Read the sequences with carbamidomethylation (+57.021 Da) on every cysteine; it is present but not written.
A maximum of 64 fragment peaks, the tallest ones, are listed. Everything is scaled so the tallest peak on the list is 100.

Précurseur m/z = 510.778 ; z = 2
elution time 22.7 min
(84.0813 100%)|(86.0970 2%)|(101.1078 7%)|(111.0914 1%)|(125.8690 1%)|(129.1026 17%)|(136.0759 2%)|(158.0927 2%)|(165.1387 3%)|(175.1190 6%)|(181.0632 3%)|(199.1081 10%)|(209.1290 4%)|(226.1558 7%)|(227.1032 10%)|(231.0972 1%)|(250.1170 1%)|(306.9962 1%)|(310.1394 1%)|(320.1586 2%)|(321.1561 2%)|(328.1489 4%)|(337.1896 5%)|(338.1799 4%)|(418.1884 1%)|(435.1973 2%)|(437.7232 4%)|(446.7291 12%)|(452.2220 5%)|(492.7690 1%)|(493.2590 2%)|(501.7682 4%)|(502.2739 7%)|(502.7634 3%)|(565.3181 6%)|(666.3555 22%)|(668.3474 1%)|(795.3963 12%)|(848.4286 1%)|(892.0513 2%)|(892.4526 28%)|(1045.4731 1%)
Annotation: immonium K-NH3 84.0813, immonium L/I 86.0970, a1 101.1078, immonium Y 136.0759, y1-NH3 158.0927, y1 175.1190, internal PE-CO 199.1081, b2-NH3 209.1290, b2 226.1558, internal PE 227.1032, internal ET 231.0972, internal PET-H2O 310.1394, y2-NH3 321.1561, internal PET 328.1489, b3-H2O 337.1896, y2 338.1799, y3-NH3 435.1973, y7-H2O 2+ 437.7232, y7 2+ 446.7291, y3 452.2220, precursor-H2O 2+ 501.7682, y4 565.3181, y5 666.3555, y6 795.3963, y7 892.4526
ID: KPETINYR
ID confidence: 99%
Bonds covered: 7 of 7; Source protein: DNA-directed RNA polymerase subunit beta' (rpoC, Q97NQ8); Position in protein: 30-37; Neutral mass: 1019.541 Da; Stretches of unproven order: none

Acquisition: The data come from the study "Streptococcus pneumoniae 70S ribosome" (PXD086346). Origin (species): Streptococcus pneumoniae TIGR4. Recorded for this sample: strain: TIGR4; material: purified 70S ribosome; extract: in-gel trypsin digest, three gel slices. The proteins underwent trypsin digestion. Instrument of acquisition: Q Exactive HF.